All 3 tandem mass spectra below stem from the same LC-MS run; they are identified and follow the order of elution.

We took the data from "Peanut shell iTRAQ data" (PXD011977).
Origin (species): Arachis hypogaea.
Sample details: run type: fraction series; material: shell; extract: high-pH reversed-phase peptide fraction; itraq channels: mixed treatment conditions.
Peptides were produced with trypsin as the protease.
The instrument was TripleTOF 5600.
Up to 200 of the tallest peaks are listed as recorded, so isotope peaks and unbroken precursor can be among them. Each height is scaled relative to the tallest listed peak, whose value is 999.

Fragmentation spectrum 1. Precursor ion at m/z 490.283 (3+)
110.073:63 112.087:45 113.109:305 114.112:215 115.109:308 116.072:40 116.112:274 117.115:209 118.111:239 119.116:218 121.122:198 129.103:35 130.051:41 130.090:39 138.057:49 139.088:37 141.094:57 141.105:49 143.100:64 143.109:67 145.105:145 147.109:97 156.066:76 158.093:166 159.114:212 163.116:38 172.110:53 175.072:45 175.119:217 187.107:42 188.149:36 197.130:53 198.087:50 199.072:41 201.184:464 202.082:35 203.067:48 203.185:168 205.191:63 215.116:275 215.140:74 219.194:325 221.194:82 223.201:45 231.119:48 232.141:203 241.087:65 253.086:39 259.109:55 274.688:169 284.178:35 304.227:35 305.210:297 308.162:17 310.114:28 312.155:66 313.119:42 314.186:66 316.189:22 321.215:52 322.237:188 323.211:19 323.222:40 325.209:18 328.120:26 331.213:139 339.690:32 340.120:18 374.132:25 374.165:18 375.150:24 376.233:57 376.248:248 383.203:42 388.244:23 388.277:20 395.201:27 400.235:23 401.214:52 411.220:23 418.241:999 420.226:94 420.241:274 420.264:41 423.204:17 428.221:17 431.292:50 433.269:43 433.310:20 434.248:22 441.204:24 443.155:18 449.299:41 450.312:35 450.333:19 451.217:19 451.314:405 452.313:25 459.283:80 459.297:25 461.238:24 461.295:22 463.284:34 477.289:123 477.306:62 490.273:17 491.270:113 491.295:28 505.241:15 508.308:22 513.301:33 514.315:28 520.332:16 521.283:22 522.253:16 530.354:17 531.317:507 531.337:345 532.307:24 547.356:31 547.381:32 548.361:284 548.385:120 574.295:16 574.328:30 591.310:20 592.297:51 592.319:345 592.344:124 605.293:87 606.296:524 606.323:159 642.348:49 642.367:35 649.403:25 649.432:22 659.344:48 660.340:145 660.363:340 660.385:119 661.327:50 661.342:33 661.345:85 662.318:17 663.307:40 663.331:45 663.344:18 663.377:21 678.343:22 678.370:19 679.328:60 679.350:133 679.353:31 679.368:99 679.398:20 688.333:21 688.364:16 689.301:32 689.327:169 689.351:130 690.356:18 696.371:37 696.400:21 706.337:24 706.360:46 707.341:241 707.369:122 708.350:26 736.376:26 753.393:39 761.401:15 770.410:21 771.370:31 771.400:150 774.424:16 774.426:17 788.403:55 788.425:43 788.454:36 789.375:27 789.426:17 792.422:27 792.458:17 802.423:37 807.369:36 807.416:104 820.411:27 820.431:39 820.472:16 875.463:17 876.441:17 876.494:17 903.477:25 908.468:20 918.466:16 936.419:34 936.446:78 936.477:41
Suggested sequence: (+304.21)-DADTITPK(+304.21), firm, 99%
Calculated mass: 1467.8394 Da | Residues the ladder does not order: A2-D3
Identified fragments: 451.314 (y1); 548.361 (y2); 274.688 (y2²⁺); 649.403 (y3); 325.209 (y3²⁺); 420.241 (b1); 606.296 (b3); 707.341 (b4); 820.431 (b5); 530.354 (y2-H2O); 531.337 (y2-NH3); 689.351 (b4-H2O); 802.423 (b5-H2O); 903.477 (b6-H2O); 463.284 (a2); 679.350 (a4); 305.210 (cleaved tag); 113.109 (reporter); 114.112 (reporter); 115.109 (reporter); 116.112 (reporter); 117.115 (reporter); 118.111 (reporter); 119.116 (reporter); 121.122 (reporter); 452.313 (y1+i); 690.356 (b4-H2O+i); 708.350 (b4+i)

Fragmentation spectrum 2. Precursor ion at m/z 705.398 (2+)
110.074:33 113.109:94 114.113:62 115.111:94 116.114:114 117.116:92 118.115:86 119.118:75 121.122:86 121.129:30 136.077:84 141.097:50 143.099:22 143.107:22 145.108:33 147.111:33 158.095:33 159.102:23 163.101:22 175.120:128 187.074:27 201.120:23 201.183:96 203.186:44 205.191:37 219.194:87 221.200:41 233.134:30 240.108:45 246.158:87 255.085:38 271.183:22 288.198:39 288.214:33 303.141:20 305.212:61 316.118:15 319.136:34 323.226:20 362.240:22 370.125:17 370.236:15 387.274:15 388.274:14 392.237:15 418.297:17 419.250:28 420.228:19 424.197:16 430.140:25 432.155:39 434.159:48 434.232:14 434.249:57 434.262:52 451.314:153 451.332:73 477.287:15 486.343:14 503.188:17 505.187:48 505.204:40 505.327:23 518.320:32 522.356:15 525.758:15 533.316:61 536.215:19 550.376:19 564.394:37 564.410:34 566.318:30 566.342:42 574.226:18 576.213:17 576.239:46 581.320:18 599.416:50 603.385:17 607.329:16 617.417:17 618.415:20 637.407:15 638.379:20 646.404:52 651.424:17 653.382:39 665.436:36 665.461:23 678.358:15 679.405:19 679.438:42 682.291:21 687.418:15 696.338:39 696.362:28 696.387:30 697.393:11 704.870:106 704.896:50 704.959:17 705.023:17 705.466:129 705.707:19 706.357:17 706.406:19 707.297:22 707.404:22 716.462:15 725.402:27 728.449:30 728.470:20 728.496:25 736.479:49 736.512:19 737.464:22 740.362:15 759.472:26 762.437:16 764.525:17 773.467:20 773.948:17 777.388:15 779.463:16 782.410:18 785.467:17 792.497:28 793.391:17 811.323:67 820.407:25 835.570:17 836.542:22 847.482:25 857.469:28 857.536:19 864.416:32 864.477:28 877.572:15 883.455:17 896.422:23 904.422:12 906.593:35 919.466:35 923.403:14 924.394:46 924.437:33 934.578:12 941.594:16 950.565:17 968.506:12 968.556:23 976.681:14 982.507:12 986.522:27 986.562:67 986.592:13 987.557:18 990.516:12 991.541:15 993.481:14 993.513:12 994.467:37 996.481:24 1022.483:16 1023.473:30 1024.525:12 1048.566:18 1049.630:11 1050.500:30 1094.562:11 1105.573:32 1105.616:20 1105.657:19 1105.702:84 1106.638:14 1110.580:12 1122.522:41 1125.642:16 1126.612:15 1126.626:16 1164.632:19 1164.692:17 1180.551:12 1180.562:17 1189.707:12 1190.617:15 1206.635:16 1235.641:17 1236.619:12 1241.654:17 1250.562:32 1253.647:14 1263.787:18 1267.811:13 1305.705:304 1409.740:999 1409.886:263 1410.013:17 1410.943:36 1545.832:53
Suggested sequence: (+304.21)-GGVVVSFVDAR, good, 90%
Calculated mass: 1408.7981 Da | Residues the ladder does not order: none
Identified fragments: 175.120 (y1); 246.158 (y2); 607.329 (y5); 1048.566 (y10); 362.240 (b1); 419.250 (b2); 518.320 (b3); 716.462 (b5); 950.565 (b7); 1049.630 (b8); 158.095 (y1-NH3); 305.212 (cleaved tag); 113.109 (reporter); 114.113 (reporter); 115.111 (reporter); 116.114 (reporter); 117.116 (reporter); 118.115 (reporter); 119.118 (reporter); 121.122 (reporter)

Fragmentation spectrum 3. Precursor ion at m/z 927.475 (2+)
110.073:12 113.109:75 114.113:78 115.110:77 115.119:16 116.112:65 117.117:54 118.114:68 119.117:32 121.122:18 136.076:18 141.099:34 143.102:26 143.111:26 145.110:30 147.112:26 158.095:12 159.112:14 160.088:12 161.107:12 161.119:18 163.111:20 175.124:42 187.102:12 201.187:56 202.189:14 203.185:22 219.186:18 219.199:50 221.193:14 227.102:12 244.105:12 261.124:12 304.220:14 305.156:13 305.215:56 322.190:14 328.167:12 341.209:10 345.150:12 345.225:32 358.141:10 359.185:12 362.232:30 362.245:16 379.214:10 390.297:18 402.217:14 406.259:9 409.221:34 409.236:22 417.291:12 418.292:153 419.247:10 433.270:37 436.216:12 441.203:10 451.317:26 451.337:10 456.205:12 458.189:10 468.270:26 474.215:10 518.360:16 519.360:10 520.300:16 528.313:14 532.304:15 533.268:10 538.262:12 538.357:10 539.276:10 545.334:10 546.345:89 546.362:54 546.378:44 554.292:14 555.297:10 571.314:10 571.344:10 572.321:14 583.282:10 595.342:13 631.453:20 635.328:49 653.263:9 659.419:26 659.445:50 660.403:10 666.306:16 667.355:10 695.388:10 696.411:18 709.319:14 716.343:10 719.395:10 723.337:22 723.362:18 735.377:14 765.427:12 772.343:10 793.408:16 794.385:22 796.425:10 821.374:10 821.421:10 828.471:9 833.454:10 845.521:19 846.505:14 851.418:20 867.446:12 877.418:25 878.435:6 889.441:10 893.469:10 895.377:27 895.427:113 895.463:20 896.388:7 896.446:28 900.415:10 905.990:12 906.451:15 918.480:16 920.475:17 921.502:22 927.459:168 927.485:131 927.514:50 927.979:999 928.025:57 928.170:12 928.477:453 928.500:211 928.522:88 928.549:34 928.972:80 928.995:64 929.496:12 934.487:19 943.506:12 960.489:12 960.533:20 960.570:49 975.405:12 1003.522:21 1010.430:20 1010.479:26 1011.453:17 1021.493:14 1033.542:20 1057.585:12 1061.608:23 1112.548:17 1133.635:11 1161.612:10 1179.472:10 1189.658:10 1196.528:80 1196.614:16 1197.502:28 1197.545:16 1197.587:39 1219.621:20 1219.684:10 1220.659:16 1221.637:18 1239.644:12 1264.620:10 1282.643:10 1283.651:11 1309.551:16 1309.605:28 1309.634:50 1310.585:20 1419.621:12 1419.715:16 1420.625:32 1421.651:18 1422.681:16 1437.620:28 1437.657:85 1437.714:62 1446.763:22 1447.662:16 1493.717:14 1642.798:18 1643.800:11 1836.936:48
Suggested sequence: (+304.21)-GASDWLSVYPEGIR, good, 90%
Calculated mass: 1852.9626 Da | Residues the ladder does not order: W5-L6, V8-Y9, P10-E11, G12-R14
Identified fragments: 345.225 (y3); 571.314 (y5); 833.454 (y7); 920.475 (y8); 362.232 (b1); 433.270 (b2); 520.300 (b3); 635.328 (b4); 934.487 (b6); 1283.651 (b9); 554.292 (y5-NH3); 1003.522 (b7-H2O); 918.480 (precursor-H2O²⁺); 927.485 (precursor²⁺); 136.076 (immonium Y); 113.109 (reporter); 114.113 (reporter); 115.110 (reporter); 115.119 (reporter); 116.112 (reporter); 117.117 (reporter); 118.114 (reporter); 119.117 (reporter); 121.122 (reporter); 555.297 (y5-NH3+i)
Likely co-fragmented peptide: (+304.21)-LQIWDTAGQESFR (2+, m/z 927.97): 409.221 (y3); 538.262 (y4); 723.337 (y6); 895.427 (y8); 1196.528 (y10); 1309.605 (y11)